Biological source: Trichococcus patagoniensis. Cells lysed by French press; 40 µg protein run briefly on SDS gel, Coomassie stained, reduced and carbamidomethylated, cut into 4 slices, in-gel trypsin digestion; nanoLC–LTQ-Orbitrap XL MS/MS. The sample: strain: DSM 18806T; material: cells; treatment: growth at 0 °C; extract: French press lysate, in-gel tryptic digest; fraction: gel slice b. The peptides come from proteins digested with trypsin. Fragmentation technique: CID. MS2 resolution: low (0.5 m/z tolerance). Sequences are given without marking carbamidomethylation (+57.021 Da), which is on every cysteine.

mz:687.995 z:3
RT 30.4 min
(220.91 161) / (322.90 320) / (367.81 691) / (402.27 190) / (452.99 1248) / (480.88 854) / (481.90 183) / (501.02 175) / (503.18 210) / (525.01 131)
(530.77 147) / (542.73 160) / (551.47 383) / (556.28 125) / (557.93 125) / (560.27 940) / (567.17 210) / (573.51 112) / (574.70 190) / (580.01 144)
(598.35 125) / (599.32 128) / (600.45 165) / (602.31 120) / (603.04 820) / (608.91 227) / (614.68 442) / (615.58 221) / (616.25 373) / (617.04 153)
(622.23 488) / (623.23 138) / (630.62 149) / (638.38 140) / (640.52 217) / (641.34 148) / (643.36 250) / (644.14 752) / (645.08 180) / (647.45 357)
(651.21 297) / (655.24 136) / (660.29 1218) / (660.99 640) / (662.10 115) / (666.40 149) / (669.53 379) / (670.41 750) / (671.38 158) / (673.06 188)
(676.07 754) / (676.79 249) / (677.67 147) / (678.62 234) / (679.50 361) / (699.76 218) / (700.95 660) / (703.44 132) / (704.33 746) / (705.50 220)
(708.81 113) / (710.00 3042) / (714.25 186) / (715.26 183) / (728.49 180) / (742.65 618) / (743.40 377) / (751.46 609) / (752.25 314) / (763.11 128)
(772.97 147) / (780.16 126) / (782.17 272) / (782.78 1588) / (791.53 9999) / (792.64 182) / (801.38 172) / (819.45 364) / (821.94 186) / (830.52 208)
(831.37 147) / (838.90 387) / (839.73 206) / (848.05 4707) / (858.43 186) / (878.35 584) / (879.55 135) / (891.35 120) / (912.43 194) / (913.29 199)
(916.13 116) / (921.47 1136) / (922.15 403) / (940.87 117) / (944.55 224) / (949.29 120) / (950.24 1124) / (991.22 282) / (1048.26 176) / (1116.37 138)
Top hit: YGFIYVDRNDDGSGTLNR (99%)
Elemental formula: C89H132N26O31
Explained intensity: 60%
Bonds covered: 12 of 17
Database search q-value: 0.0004
Species: Trichococcus patagoniensis
Peak identities: 791.53 y14++; 848.05 y15++; 710.00 y13++; 782.78 y14-NH3++ or y14-H2O++; 452.99 a4; 660.29 y12++; 921.47 y16++; 950.24 y17++; 560.27 y5; 480.88 b4; 603.04 y11++; 644.14 b5; 704.33 y7; 622.23 b10++; 819.45 y8; 944.55 b17++; 705.50 y7 13C; 503.18 y4; 481.90 b4 13C; 645.08 b5 13C